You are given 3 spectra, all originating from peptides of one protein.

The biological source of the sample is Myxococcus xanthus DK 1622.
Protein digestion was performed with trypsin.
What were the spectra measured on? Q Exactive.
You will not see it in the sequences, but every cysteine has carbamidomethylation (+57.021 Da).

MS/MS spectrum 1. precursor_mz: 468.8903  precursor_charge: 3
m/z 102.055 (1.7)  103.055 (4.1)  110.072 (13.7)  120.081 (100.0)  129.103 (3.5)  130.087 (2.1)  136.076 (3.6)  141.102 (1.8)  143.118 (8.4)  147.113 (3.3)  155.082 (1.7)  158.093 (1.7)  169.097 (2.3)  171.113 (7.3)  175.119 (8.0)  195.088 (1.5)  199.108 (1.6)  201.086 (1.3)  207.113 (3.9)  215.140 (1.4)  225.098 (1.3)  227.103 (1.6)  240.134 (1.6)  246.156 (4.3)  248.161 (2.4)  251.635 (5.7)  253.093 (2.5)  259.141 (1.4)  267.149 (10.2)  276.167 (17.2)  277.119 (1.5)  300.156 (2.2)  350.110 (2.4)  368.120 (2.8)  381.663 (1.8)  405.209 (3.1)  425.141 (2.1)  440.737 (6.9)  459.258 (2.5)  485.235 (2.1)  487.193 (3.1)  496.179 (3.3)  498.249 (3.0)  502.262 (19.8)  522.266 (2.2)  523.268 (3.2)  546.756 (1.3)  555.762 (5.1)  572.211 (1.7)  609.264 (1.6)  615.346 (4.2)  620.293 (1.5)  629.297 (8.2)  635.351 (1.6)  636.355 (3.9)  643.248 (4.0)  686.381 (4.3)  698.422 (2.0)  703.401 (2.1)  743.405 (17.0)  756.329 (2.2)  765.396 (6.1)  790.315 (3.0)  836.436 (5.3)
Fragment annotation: [(175.119, "y1"), (276.167, "y2"), (405.209, "y3"), (502.262, "y4"), (251.635, "y4²⁺"), (615.346, "y5"), (686.381, "y6"), (743.405, "y7"), (440.737, "y8²⁺"), (498.249, "y9²⁺"), (555.762, "y10²⁺"), (629.297, "y11²⁺"), (790.315, "b7"), (158.093, "y1-NH3"), (259.141, "y2-NH3"), (485.235, "y4-NH3"), (546.756, "y10-H2O²⁺"), (620.293, "y11-H2O²⁺"), (267.149, "a2"), (195.088, "internal HG"), (199.108, "internal PE-CO"), (225.098, "internal DH-CO"), (227.103, "internal PE"), (253.093, "internal DH"), (368.120, "internal DDH"), (425.141, "internal DDHG"), (102.055, "imm. E"), (110.072, "imm. H"), (120.081, "imm. F")]
Assignment: FFDDHGALPETR
Confidence: 0.99

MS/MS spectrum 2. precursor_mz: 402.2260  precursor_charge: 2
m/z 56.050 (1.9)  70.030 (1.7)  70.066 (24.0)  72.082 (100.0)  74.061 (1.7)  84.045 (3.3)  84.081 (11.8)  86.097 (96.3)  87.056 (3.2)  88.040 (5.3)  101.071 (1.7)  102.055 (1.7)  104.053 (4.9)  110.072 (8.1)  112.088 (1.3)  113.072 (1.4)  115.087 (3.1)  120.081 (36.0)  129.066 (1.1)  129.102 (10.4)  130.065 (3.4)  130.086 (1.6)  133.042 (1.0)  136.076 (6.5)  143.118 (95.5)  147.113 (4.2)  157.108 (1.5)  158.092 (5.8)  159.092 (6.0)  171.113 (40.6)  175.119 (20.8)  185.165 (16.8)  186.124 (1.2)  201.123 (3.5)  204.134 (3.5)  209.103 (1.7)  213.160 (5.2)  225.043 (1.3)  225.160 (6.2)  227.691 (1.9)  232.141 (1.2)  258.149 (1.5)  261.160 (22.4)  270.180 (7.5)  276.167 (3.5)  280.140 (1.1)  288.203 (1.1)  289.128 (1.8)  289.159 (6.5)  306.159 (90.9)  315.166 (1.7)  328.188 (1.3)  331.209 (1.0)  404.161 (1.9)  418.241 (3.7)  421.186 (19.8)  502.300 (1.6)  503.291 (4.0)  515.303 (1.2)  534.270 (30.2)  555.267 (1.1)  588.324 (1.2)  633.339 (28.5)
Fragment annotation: [(175.119, "y1"), (306.159, "y2"), (421.186, "y3"), (534.270, "y4"), (633.339, "y5"), (171.113, "b2"), (270.180, "b3"), (157.108, "y1-H2O"), (158.092, "y1-NH3"), (404.161, "y3-NH3"), (143.118, "a2"), (185.165, "internal LV-CO"), (213.160, "internal LV"), (328.188, "internal VLD"), (72.082, "imm. V"), (86.097, "imm. L/I"), (88.040, "imm. D"), (104.053, "imm. M"), (112.088, "imm. R-NH3")]
Assignment: GLVLDMR
Confidence: 0.99

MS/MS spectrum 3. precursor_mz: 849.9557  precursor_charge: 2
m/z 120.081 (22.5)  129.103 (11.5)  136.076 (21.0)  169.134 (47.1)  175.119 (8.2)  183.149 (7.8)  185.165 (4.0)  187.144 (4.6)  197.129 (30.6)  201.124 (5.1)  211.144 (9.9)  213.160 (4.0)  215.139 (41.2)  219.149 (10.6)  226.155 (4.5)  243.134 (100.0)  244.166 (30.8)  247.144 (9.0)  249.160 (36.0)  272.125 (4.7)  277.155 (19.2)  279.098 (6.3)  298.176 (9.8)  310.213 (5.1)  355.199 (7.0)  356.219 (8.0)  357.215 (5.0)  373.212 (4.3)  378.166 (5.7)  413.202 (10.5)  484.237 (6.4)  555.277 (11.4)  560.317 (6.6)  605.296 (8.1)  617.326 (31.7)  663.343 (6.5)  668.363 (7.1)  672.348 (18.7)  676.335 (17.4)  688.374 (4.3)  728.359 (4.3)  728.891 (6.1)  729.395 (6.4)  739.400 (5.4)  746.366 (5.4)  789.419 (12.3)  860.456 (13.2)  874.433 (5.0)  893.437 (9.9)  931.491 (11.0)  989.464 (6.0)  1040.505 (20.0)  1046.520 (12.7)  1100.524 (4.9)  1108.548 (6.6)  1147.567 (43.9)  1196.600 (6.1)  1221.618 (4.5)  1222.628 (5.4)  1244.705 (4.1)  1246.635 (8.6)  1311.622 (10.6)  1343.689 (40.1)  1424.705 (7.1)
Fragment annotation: [(244.166, "y2"), (373.212, "y3"), (605.296, "y5"), (676.335, "y6"), (789.419, "y7"), (860.456, "y8"), (931.491, "y9"), (1046.520, "y10"), (1147.567, "y11"), (1246.635, "y12"), (1343.689, "y13"), (672.348, "y13²⁺"), (728.891, "y14²⁺"), (243.134, "b2"), (356.219, "b3"), (129.103, "y1-H2O"), (226.155, "y2-H2O"), (355.199, "y3-H2O"), (663.343, "y13-H2O²⁺"), (215.139, "a2"), (169.134, "internal PV-CO"), (183.149, "internal LP-CO"), (197.129, "internal PV"), (201.124, "internal VT"), (211.144, "internal LP"), (298.176, "internal PVT"), (310.213, "internal LPV"), (357.215, "internal AIAT"), (413.202, "internal PVTD"), (484.237, "internal PVTDA"), (555.277, "internal PVTDAA"), (729.395, "y14²⁺ 13C")]
Assignment: LELPVTDAAIATMEPK
Confidence: 0.99

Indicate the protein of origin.
Carboxyl-terminal protease family protein (MXAN_5808, Q1D078).

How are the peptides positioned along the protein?
GLVLDMR (331-337), FFDDHGALPETR (728-739), LELPVTDAAIATMEPK (861-876).

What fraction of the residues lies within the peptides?
The sequence coverage is 35 of 1072 residues, equal to 3%.